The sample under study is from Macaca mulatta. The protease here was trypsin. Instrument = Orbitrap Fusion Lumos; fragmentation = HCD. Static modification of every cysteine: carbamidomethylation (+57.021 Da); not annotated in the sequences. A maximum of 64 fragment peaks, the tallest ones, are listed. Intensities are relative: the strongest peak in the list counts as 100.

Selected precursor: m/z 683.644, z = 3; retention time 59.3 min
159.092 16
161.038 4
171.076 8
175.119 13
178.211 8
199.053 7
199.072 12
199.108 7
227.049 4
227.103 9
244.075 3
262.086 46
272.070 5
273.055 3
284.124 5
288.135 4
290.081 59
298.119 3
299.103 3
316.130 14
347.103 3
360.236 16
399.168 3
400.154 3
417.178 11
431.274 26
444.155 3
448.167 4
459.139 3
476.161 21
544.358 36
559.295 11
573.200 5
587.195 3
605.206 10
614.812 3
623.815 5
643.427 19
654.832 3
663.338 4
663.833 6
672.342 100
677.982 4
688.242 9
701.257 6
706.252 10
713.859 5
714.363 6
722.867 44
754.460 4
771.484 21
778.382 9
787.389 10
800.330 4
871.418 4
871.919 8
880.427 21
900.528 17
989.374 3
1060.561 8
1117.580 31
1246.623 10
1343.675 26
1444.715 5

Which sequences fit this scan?
CEWETPEGCEQVLAGKR (confident, 99%)

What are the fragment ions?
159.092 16 Imm-W
161.038 4 n/a
171.076 8 n/a
175.119 13 y1
178.211 8 n/a
199.053 7 n/a
199.072 12 n/a
199.108 7 internal-TP
227.049 4 n/a
227.103 9 internal-PE
244.075 3 n/a
262.086 46 a2
272.070 5 b2-H2O
273.055 3 n/a
284.124 5 internal-PEG
288.135 4 internal-EW-CO
290.081 59 b2
298.119 3 internal-EW-H2O
299.103 3 n/a
316.130 14 internal-EW
347.103 3 internal-EGC
360.236 16 y3
399.168 3 internal-WET-H2O
400.154 3 n/a
417.178 11 internal-WET
431.274 26 y4
444.155 3 internal-PEGC
448.167 4 a3
459.139 3 n/a
476.161 21 b3
544.358 36 y5
559.295 11 y10++
573.200 5 internal-PEGCE
587.195 3 b4-H2O
605.206 10 b4
614.812 3 y11-H2O++
623.815 5 y11++
643.427 19 y6
654.832 3 n/a
663.338 4 y12-H2O++
663.833 6 y12-NH3++
672.342 100 y12++
677.982 4 n/a
688.242 9 b5-H2O
701.257 6 internal-PEGCEQ
706.252 10 b5
713.859 5 y13-H2O++
714.363 6 y13-H2O++ M+1
722.867 44 y13++
754.460 4 y7-NH3
771.484 21 y7
778.382 9 y14-H2O++
787.389 10 y14++
800.330 4 n/a
871.418 4 y15-H2O++
871.919 8 y15-NH3++
880.427 21 y15++
900.528 17 y8
989.374 3 b8
1060.561 8 y9
1117.580 31 y10
1246.623 10 y11
1343.675 26 y12
1444.715 5 y13

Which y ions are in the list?
y1, y3, y4, y5, y6, y7, y8, y9, y10, y11, y12, y13, y14 and y15.

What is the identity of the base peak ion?
The ion observed at m/z 672.342 is y12++. It represents the last 12 residues (PEGCEQVLAGKR), charge 2+.